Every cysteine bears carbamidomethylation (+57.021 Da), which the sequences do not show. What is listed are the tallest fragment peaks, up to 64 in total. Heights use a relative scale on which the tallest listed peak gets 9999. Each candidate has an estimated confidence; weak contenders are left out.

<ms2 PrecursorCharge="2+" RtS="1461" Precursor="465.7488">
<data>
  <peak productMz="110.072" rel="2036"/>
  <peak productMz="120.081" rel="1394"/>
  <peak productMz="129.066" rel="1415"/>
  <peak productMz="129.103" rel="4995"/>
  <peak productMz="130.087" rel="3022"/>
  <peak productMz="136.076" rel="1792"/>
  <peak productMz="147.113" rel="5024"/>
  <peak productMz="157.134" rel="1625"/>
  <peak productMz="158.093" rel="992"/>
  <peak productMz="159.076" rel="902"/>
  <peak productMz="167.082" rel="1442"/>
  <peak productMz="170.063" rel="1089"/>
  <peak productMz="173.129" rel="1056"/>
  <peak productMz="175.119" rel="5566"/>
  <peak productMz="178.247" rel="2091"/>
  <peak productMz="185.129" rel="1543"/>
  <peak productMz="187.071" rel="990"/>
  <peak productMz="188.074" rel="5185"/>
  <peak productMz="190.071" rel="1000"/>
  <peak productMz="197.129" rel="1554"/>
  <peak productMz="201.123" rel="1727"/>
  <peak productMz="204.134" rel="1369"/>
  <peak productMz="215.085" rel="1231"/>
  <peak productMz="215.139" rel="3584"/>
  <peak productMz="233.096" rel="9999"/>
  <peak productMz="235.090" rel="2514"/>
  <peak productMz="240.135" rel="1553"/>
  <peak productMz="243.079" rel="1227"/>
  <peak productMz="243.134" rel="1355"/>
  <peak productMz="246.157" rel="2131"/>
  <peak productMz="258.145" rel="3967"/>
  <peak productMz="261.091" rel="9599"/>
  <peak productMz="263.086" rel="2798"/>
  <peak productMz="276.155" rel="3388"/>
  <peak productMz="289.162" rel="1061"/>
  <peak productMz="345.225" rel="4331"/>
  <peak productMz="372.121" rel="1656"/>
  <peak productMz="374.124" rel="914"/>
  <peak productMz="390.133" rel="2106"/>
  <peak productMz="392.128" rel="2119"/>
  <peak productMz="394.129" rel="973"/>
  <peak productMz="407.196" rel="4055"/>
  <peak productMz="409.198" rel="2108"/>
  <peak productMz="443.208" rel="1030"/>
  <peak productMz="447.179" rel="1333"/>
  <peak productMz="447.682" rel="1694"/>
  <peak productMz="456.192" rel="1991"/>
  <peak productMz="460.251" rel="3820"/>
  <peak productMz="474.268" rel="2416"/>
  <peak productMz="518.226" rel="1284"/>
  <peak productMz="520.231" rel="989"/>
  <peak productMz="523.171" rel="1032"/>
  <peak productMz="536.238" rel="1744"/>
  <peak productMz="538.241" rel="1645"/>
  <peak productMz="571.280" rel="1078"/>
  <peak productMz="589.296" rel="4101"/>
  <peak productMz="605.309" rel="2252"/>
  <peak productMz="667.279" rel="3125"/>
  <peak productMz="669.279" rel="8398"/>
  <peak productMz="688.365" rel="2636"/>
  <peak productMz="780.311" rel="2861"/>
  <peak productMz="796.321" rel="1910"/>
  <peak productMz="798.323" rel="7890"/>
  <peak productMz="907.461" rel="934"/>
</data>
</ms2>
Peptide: ELVEN(+0.98)AVR
Estimated probability: 0.99
Mods: deamidation on N5
Chemical formula: C39H67N11O15
Monoisotopic mass: 929.4818 Da
Share of listed intensity explained: 17%
Observed mass: 929.483 Da
Matched peaks:
mz,ion
175.119,y1
345.225,y3
460.251,y4
589.296,y5
688.365,y6
243.134,b2
158.093,y1-NH3
571.280,y5-H2O
215.139,a2

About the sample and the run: Organism: Moorella thermoacetica ATCC 39073. Conditions of this sample: strain: ATCC 39073. The digestion used trypsin. Fragmentation: HCD; instrument: Orbitrap Fusion Lumos.